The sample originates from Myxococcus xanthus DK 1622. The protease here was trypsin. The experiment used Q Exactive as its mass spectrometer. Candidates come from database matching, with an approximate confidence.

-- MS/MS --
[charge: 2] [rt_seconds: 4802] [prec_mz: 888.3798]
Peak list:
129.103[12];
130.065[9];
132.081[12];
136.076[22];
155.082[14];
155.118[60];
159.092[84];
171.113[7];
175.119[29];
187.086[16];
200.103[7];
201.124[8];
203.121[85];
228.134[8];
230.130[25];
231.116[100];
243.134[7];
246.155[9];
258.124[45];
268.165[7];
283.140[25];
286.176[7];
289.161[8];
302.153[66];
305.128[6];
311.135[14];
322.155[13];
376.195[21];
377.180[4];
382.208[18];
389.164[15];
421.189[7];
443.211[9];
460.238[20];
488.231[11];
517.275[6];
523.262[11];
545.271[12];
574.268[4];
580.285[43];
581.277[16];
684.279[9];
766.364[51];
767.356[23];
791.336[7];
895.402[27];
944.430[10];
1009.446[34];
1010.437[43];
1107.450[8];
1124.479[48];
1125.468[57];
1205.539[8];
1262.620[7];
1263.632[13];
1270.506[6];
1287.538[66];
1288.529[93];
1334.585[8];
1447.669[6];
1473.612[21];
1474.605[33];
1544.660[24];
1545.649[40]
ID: VMAWYDN[Deamidated]EWGFSNR
Chance of being right: 85%
Alternatives: VMAWYDNEWGFSNR isolated at M+1 (prob. 10%)
Modified residues: deamidation on N7
Chemical formula: C81H106N20O24S
Calculated monoisotopic mass: 1774.7410 Da
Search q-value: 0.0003
Taxon: Myxococcus xanthus
Neutral mass: 1774.745 Da
Stretches of unproven order: V1-M2
Matched peaks for the first candidate: y1 at 175.119, y2 at 289.161, y3 at 376.195, y4 at 523.262, y5 at 580.285, y6 at 766.364, y7 at 895.402, y8 at 1010.437, y9 at 1125.468, y10 at 1288.529, y11 at 1474.605, y12 at 1545.649, b2 at 231.116, b3 at 302.153, b4 at 488.231, y9-H2O at 1107.450, y10-H2O at 1270.506, a2 at 203.121, a4 at 460.238, AW-CO internal at 230.130, AW internal at 258.124, MAW internal at 389.164, AWY internal at 421.189, immonium Y at 136.076, immonium W at 159.092